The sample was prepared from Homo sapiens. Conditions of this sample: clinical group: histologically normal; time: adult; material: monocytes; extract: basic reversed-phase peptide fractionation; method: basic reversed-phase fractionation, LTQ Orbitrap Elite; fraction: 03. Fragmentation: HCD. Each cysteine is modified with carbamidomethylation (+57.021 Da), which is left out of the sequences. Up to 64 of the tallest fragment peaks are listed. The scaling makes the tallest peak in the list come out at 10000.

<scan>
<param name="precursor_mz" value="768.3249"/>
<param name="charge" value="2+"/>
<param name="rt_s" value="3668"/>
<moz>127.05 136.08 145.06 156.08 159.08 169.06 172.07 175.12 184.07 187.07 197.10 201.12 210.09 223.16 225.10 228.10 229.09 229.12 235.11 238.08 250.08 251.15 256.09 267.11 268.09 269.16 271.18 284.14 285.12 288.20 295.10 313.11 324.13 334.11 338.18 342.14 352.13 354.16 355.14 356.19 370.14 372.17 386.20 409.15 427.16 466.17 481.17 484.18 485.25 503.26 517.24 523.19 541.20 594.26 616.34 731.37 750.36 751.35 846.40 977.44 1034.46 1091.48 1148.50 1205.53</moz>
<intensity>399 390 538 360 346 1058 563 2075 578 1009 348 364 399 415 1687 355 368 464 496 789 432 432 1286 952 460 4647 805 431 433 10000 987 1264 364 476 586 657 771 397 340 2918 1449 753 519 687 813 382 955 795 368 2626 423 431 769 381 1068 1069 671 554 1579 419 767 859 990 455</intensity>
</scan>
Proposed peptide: EGSGGGGGMDDIFSHI
Confidence: very strong
Molecular formula: C63H94N18O25S
Intensity explained: 56%
Measured neutral mass: 1534.635 Da
Fragment ions:
- int(GS-H2O), 127.05
- int(GS), 145.06
- a2+, 159.08
- b2-H2O+, 169.06
- int(GGG), 172.07
- b2+, 187.07
- int(SH-CO), 197.10
- int(DI-CO), 201.12
- int(SH), 225.10
- int(GGGG), 229.09
- int(DI), 229.12
- int(FS), 235.11
- y2-H2O+, 251.15
- b3-H2O+, 256.09
- y2+, 269.16
- b4-H2O+, 313.11
- y3-H2O+, 338.18
- int(FSH-H2O), 354.16
- y3+, 356.19
- b5-H2O+, 370.14
- int(FSH), 372.17
- b6-H2O+, 427.16
- b7-H2O+, 484.18
- y4-H2O+, 485.25
- y4+, 503.26
- b8-H2O+, 541.20
- y12-H2O++, 594.26
- y5+, 616.34
- y6+, 731.37
- y7+, 846.40
- y8+, 977.44
- y9+, 1034.46
- y10+, 1091.48
- y11+, 1148.50
- y12+, 1205.53